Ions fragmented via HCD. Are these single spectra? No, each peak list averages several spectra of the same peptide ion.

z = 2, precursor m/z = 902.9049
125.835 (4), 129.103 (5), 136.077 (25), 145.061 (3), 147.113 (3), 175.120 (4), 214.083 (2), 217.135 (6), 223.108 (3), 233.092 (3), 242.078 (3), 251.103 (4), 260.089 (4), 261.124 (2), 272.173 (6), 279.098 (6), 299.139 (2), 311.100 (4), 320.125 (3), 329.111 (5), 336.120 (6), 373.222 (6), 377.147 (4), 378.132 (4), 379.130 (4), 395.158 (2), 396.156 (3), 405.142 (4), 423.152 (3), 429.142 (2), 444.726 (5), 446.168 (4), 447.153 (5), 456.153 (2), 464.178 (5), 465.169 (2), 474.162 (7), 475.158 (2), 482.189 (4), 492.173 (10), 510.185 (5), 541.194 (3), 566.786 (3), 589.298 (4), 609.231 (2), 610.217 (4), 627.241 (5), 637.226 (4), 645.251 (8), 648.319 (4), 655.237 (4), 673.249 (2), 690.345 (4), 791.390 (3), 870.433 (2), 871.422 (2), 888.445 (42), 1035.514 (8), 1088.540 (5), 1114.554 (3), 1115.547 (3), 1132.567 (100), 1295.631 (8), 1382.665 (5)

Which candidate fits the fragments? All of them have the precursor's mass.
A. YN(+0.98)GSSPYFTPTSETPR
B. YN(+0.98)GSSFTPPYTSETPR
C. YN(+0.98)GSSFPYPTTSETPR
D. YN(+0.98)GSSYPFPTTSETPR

The answer is D.

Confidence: very high, 99%
Matched peaks:
imm Y: 136.08
internal GS: 145.06
y1+: 175.12
internal N(+0.98)GS-H2O: 242.08
a2+: 251.10
internal N(+0.98)GS: 260.09
internal YP: 261.12
y2+: 272.17
b2+: 279.10
b3+: 336.12
y3+: 373.22
a4+: 395.16
b4-H2O+: 405.14
b4+: 423.15
y8++: 444.73
a5+: 482.19
b5-H2O+: 492.17
b5+: 510.19
y10++: 566.79
y5+: 589.30
a6+: 645.25
y11++: 648.32
b6-H2O+: 655.24
b6+: 673.25
y6+: 690.35
y7+: 791.39
y8-H2O+: 870.43
y8-NH3+: 871.42
y8+: 888.45
y9+: 1035.51
y10-H2O+: 1114.55
y10-NH3+: 1115.55
y10+: 1132.57
y11+: 1295.63
y12+: 1382.67